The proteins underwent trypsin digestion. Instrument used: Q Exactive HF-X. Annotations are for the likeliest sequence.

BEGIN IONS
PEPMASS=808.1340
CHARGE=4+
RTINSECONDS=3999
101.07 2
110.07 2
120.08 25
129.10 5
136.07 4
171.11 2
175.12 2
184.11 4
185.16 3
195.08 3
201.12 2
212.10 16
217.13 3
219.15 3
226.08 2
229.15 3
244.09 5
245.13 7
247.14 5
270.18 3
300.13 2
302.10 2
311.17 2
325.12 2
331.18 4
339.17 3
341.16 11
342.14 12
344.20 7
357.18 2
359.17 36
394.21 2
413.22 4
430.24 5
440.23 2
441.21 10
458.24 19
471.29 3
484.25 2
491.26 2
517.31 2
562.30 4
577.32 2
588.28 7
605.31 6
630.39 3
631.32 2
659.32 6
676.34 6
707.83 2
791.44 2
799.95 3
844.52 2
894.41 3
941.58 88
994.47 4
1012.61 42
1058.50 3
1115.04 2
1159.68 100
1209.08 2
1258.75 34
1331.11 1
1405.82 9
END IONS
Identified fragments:
- 707.83: y11++
- 894.41: y14++
- 994.47: y16++
- 1058.50: y17++
- 1115.04: y18++
- 1209.08: y20++
- 244.09: b2
- 357.18: b3
- 129.10: y1-H2O
- 201.12: y2-NH3
- 226.08: b2-H2O
- 339.17: b3-H2O
- 101.07: immonium Q
- 110.07: immonium H
- 136.07: immonium Y
Ranking:
* ENIVLDEGMLQSLMELPERYHYGMYAK, probability 90%
Formula: C143H221N35O44S3; Monoisotopic mass: 3228.5294 Da; Share of listed intensity explained: 7%; Cleavages seen: 8 of 26; Measured neutral mass: 3228.507 Da; Residues the ladder does not order: E1-N2, V4-E7, G8-M9, S12-L13, M14-L16, P17-K27
Probable co-eluting peptide: NPFVFAPTLLTVAAR [z=2] - y1 175.12, b2 212.10, b3 359.17, b4 458.24, y5 517.31, b5 605.31, y6 630.39, b6 676.34, y8 844.52, y9 941.58, y10 1012.61, y11 1159.68, y12 1258.75, y13 1405.82